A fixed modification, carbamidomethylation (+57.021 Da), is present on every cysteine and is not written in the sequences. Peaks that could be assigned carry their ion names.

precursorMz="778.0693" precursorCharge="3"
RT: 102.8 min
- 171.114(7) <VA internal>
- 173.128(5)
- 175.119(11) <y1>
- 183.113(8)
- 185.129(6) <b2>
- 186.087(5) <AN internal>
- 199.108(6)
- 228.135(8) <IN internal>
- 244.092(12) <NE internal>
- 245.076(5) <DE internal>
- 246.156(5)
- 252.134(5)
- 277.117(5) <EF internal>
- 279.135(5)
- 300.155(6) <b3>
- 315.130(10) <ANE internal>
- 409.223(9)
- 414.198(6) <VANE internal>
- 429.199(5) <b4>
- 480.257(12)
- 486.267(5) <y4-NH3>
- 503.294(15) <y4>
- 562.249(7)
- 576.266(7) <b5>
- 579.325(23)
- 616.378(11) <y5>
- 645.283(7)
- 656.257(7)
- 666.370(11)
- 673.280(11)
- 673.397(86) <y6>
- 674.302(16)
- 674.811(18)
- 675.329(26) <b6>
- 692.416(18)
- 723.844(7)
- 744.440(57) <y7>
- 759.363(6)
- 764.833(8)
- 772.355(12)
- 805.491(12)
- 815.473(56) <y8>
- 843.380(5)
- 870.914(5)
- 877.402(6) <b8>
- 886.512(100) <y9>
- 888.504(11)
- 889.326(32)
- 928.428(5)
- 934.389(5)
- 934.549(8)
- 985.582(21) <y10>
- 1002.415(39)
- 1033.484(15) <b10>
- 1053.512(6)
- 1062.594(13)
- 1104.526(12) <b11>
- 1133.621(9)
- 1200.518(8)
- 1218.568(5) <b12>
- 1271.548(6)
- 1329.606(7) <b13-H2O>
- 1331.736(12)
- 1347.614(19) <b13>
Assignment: IADEFVSDGVANEVAAAGINTIR
Match confidence: 0.90
Alternative assignments: n/a
Mods: none
Elemental formula: C100H162N28O36
Explained intensity: 58%
Cleavages seen: 17 of 22
Protein: Protein SDA1 (SDA1, P53313)
Protein's organism: Saccharomyces cerevisiae

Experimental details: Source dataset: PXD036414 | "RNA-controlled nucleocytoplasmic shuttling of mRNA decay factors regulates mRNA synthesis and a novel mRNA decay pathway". Sample source (organism): Saccharomyces cerevisiae. The sample: treatment: anti-FLAG pull-down (bait Xrn1-FLAG); extract: SDS-PAGE in-gel tryptic digest. The proteins had been digested by trypsin. Spectra were recorded on Q Exactive using HCD fragmentation.